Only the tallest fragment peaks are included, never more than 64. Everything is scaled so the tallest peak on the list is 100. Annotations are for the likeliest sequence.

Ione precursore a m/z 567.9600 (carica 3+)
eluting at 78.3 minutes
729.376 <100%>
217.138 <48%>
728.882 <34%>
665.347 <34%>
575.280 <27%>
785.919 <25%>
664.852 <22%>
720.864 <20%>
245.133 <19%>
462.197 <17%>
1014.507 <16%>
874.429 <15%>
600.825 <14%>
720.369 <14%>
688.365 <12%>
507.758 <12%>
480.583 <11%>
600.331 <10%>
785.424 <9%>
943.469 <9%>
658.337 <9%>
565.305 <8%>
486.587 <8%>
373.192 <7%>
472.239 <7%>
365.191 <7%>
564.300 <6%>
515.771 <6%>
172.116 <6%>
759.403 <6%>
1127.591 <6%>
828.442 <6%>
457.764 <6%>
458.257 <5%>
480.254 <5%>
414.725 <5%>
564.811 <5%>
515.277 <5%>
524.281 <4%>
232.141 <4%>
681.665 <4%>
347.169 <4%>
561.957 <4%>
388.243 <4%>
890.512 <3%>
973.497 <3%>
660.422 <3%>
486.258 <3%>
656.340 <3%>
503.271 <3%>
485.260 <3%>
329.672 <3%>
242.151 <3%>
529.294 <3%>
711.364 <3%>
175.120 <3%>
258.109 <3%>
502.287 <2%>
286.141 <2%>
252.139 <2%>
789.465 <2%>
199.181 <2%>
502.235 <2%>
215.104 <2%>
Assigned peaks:
175.120 y1+ +R
232.141 y2+ +G
347.169 y3+ +N(deam)
462.197 y4+ +D
575.280 y5+ +L
688.365 y6+ +L
759.403 y7+ +A
874.429 y8+ +D
973.497 y9+ +V
529.294 b4+
658.337 b5+ +E
329.672 b5++
729.376 b6+ +A
365.191 b6++
828.442 b7+ +V
414.725 b7++
943.469 b8+ +D
472.239 b8++
1014.507 b9+ +A
507.758 b9++
1127.591 b10+ +L
564.300 b10++
711.364 b6-H2O+
561.957 precursor-H2O+++
215.104 internal-VD
217.138 internal-ML-CO
242.151 internal-LQ
245.133 internal-ML
258.109 internal-QE
286.141 internal-AVD
373.192 internal-MLQ
502.235 internal-MLQE
Sequences that fit:
#1 RMLQEAVDALLDN(deam)GR (99%)
Molecular formula: C70H120N22O25S
Calculated mass: 1700.8516 Da
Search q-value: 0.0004
Protein match: DNA-directed RNA polymerase subunit beta' (rpoC, P0A8T8)
Species: Escherichia coli
Order not fixed by the main ion series: R1-Q4

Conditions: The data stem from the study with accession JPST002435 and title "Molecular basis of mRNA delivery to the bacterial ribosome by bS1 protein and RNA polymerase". The sample analysed here came from Escherichia coli. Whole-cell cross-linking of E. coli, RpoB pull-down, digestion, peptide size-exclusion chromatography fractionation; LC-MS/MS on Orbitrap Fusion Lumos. Sample conditions: fraction: peptide SEC fraction 10. Digestion protease: trypsin. Precursors were fragmented using HCD; instrument: Orbitrap Fusion Lumos.